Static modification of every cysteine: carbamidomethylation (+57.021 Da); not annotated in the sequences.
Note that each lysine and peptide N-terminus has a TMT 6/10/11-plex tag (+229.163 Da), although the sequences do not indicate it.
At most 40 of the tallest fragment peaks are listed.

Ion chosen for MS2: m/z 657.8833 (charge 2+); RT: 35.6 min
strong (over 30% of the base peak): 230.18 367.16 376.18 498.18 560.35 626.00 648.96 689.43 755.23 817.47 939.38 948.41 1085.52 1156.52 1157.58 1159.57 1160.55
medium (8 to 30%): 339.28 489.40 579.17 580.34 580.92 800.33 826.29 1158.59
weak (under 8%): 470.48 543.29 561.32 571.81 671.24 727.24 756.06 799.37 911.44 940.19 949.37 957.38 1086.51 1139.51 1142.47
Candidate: HMQEALK
Confidence: near certain, 99%
Modified residues: only the fixed ones | Elemental formula: C52[13C]8H101N13[15N]2O15S | Calculated mass: 1313.7531 Da | Mass error: -0.8 ppm | Explained intensity: 60% | Protein: Microtubule-associated protein 1A (Map1a, Q9QYR6) | Protein's organism: Mus musculus | Precursor neutral mass: 1313.752 Da
Assigned peaks: a1+ 339.28; b1+ 367.16; y1+ 376.18; y2+ 489.40; b2+ 498.18; y3-NH3+ 543.29; y3+ 560.35; y3+ isotope 561.32; precursor-H2O++ 648.96; y4-H2O+ 671.24; y4+ 689.43; a4+ 727.24; b4+ 755.23; b4+ isotope 756.06; y5-H2O+ 799.37; y5-NH3+ 800.33; y5+ 817.47; b5+ 826.29; a6+ 911.44; b6+ 939.38; b6+ isotope 940.19; y6+ 948.41; y6+ isotope 949.37

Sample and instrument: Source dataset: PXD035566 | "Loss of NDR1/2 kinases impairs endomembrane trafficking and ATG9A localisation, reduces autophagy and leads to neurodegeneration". In terms of species, the sample is from Mus musculus. Hippocampus lysis, trypsin digestion, TMT 10-plex labelling, pooling, C18 cleanup, sequential TiO2/Fe-NTA phosphoenrichment (flow-through for total proteome), high-pH reversed-phase fractionation; DDA on Orbitrap Eclipse with HCD MS2 or SPS MS3. Sample details: strain: C57BL/6J background; material: hippocampus; time: postnatal day 20; extract: total proteome (phospho-enrichment flow-through), high-pH reversed-phase fraction; tmt mix: 5 control and 5 Ndr1/2 double knockout hippocampi; fraction: high-pH fraction 4. The proteins had been digested by trypsin. Tandem mass spectra were obtained on Orbitrap Eclipse by means of CID fragmentation. Fragment m/z values are accurate only to about 0.5.